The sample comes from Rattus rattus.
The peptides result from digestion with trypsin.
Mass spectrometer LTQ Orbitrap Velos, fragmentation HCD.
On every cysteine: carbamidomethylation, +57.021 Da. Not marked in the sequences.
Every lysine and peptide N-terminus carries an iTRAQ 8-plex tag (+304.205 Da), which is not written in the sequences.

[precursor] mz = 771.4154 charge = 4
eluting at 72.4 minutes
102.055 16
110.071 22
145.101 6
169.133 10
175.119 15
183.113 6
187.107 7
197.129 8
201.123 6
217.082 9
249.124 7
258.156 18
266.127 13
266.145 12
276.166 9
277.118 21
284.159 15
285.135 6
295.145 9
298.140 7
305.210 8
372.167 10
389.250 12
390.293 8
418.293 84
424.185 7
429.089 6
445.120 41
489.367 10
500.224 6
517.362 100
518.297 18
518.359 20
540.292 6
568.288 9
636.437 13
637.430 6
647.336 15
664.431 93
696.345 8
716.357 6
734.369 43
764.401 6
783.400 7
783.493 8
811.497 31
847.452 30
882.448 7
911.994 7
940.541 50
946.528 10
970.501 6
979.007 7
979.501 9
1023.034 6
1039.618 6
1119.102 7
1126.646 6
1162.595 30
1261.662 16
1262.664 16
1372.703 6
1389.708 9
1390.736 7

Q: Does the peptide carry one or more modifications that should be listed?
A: No modification to report.

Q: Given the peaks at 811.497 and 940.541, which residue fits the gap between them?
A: Observed 129.044, residue mass 129.043, matched to glutamate (E).

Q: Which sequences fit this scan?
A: LVFFEVSPVSFHQVSEVLSEELTR, probability 99%

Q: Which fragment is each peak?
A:
b2	517.362
b3	664.431
b1	418.293
b5	940.541
y6	734.369
b4	811.497
y7	847.452
y10	1162.595
immonium H	110.071
internal FE	277.118
b2 13C	518.359
y4	518.297
y2-18	258.156
y11 13C	1262.664
immonium E	102.055
y11	1261.662
y5	647.336
y1	175.119
internal VSP	284.159
internal HQ	266.127
a3	636.437
y3	389.250
internal VSP-18	266.145
y8	946.528
internal PV-28	169.133
internal SFH	372.167
a2	489.367
internal PVSFH	568.288
internal SE	217.082
y17^2 13C	979.501
internal FF	295.145
y2	276.166
y12	1389.708
internal PV	197.129
a1	390.293
internal PVSFHQ	696.345
tag ion	305.210
internal FFE	424.185
internal VS	187.107
internal FE-28	249.124
y17^2	979.007
internal FH	285.135
internal SFHQ	500.224
y12-17	1372.703
y17-17^2	970.501
b6	1039.618
internal LS-18	183.113
b7	1126.646
a3 13C	637.430
y6-18	716.357
internal LS	201.123

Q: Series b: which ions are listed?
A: b1, b2, b3, b4, b5, b6 and b7.